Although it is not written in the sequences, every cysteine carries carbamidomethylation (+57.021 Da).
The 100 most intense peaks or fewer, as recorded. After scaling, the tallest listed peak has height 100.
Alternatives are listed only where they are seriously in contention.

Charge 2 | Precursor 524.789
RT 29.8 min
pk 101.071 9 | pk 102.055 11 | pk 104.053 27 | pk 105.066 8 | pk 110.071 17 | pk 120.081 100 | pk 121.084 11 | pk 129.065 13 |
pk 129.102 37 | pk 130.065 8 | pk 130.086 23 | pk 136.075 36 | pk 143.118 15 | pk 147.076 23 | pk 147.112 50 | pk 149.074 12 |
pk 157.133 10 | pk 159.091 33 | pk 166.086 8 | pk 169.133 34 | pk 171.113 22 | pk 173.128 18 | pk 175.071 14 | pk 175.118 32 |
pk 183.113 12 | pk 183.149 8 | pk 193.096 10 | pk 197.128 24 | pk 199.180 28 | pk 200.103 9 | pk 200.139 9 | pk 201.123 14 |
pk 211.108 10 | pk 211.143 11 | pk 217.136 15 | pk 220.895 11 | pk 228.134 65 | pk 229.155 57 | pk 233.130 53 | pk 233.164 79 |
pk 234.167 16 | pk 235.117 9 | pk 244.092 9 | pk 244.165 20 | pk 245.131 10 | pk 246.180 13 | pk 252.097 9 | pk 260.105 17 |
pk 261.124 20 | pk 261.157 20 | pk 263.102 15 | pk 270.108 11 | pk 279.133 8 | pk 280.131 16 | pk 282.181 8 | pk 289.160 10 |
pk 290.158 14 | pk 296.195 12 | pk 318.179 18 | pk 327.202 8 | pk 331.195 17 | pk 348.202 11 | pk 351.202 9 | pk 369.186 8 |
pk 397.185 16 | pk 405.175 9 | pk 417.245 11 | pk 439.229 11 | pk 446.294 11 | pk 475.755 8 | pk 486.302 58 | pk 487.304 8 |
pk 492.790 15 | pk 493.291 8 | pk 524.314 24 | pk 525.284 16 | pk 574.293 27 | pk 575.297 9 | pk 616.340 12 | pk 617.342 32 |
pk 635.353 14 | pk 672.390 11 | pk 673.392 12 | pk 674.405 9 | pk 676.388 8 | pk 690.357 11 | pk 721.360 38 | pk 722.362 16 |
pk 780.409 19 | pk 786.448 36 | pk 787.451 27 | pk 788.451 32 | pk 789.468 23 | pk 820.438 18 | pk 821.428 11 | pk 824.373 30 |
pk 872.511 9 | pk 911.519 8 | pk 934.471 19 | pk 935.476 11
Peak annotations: M immonium (104.053); y1-H2O (129.102); y1-NH3 (130.086); y1 (147.112); b2-CH4SO (197.128); y2-NH3 (229.155); a2 (233.130); y2 (246.180); b2 (261.124); y4 (446.294); precursor-CH4SO 2+ (492.790); precursor-CH4SO 2+ M+1 (493.291); y6 (674.405); y7 (788.451)
Possible identities:
1) M[Oxidation]LNDLSLVK (99%)
Modifications: oxidation on M1
Chemical formula: C45H81N11O15S
Monoisotopic mass: 1047.5634 Da
Matched intensity: 20%
Bond coverage: 5 of 8
Protein's organism: Arabidopsis thaliana
Neutral mass: 1047.563 Da
Apparently also in the isolation window: DGPYMPTLR, 2+, precursor 525.26. Ions: y1 (175.118); b3 (270.108); y4 (486.302); y5 (617.342); y6 (780.409); y8 (934.471)

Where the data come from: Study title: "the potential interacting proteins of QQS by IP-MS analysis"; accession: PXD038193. Sample species: Arabidopsis thaliana. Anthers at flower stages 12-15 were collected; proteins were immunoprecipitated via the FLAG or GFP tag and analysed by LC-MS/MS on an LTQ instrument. The sample: material: anthers; time: flower stage 12-15; genotype: QQS overexpression (35S:QQS-GFP); extract: anti-GFP immunoprecipitation. The digestion used trypsin. The mass spectrometer used was LTQ, with HCD as the fragmentation method.